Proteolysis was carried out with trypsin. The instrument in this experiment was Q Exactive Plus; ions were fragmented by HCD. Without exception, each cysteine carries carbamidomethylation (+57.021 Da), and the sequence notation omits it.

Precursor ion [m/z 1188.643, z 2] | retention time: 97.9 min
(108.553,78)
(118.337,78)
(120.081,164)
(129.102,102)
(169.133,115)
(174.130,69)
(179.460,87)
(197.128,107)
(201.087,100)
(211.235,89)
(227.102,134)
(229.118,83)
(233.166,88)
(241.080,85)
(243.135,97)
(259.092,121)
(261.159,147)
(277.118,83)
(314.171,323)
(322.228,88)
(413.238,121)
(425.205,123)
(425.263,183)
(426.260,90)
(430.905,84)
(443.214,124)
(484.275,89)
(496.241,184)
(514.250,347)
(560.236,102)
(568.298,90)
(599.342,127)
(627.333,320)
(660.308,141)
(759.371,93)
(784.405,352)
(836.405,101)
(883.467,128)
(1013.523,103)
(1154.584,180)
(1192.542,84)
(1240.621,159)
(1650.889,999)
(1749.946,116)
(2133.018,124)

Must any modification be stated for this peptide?
Negative.

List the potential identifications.
EALEALVPVTIEVEVPFDLHR
Match confidence: very strong, 99%

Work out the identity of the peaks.
120.081 [F immonium]; 169.133 [int. VP-CO]; 197.128 [int. VP]; 201.087 [b2]; 229.118 [int. EV]; 243.135 [int. LE]; 314.171 [b3]; 413.238 [int. EALV]; 425.205 [b4-H2O]; 425.263 [y3]; 443.214 [b4]; 496.241 [b5-H2O]; 514.250 [b5]; 599.342 [a6]; 627.333 [b6]; 784.405 [y6]; 883.467 [y7]; 1240.621 [y10]; 1650.889 [y14]; 1749.946 [y15]

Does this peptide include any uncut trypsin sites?
None.